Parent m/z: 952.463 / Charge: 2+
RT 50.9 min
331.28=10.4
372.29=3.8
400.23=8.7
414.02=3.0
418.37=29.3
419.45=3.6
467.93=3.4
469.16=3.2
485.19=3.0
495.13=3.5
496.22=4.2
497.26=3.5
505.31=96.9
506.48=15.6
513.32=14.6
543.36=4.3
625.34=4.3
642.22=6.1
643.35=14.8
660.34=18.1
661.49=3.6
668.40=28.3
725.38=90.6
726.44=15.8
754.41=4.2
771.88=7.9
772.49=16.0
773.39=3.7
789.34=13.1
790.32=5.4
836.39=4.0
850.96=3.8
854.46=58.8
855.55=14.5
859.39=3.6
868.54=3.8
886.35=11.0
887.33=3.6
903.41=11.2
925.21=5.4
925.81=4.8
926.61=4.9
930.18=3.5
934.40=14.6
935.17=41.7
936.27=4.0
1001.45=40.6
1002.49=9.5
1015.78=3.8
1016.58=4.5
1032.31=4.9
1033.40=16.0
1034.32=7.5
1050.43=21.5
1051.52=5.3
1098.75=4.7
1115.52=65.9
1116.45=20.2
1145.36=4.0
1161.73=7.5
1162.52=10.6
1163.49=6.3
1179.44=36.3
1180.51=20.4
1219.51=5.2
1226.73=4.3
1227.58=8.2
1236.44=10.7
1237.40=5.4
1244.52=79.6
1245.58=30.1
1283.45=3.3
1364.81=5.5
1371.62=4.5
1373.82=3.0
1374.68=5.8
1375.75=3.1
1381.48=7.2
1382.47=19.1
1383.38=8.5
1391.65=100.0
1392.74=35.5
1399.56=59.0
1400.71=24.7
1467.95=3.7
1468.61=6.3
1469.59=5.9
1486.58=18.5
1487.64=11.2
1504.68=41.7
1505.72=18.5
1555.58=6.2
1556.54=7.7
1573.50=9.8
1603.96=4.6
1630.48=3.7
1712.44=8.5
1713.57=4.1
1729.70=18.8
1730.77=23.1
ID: VSNVLFENFEGYSSGVR
Posterior probability: 99%
Modifications: none | Calculated mass: 1902.9112 Da | Bonds covered: 13 of 16 | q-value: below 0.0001 | Order taken from the database: V1-S2, N3-V4, G15-V16
Peak annotations: 331.28 (y(3)), 372.29 (a(4)), 400.23 (b(4)), 418.37 (y(4)), 419.45 (y(4) iso1), 485.19 (a(5)), 495.13 (b(5)-H2O), 496.22 (b(5)-NH3), 505.31 (y(5)), 506.48 (y(5) iso1), 513.32 (b(5)), 642.22 (b(6)-H2O), 643.35 (b(6)-NH3), 660.34 (b(6)), 661.49 (b(6) iso1), 668.40 (y(6)), 725.38 (y(7)), 726.44 (y(7) iso1), 772.49 (b(7)-NH3), 773.39 (b(7)-NH3 iso1), 789.34 (b(7)), 790.32 (b(7) iso1), 836.39 (y(8)-H2O), 854.46 (y(8)), 855.55 (y(8) iso1), 859.39 (y(15)²⁺), 886.35 (b(8)-NH3), 887.33 (b(8)-NH3 iso1), 903.41 (b(8)), 1001.45 (y(9)), 1002.49 (y(9) iso1), 1033.40 (b(9)-NH3), 1034.32 (b(9)-NH3 iso1), 1050.43 (b(9)), 1051.52 (b(9) iso1), 1115.52 (y(10)), 1116.45 (y(10) iso1), 1162.52 (b(10)-NH3), 1163.49 (b(10)-NH3 iso1), 1179.44 (b(10)), 1180.51 (b(10) iso1), 1219.51 (b(11)-NH3), 1227.58 (y(11)-NH3), 1236.44 (b(11)), 1237.40 (b(11) iso1), 1244.52 (y(11)), 1245.58 (y(11) iso1), 1371.62 (a(12)), 1374.68 (y(12)-NH3), 1375.75 (y(12)-NH3 iso1), 1381.48 (b(12)-H2O), 1382.47 (b(12)-NH3), 1383.38 (b(12)-NH3 iso1), 1391.65 (y(12)), 1392.74 (y(12) iso1), 1399.56 (b(12)), 1400.71 (b(12) iso1), 1468.61 (b(13)-H2O), 1486.58 (b(13)), 1487.64 (b(13) iso1), 1504.68 (y(13)), 1505.72 (y(13) iso1), 1555.58 (b(14)-H2O), 1556.54 (b(14)-NH3), 1573.50 (b(14)), 1729.70 (b(16)), 1730.77 (b(16) iso1)

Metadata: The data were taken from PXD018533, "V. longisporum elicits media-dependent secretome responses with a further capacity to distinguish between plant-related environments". organism=Verticillium longisporum. The sample: strain: Vl43; material: culture supernatant (exoproteome); medium: simulated xylem medium; time: 4 days in test medium after 4 days pre-culture. Proteins were digested with trypsin. The spectra come from LTQ Orbitrap Velos, and fragmentation was by CID. Fragment m/z values are accurate only to about 0.5.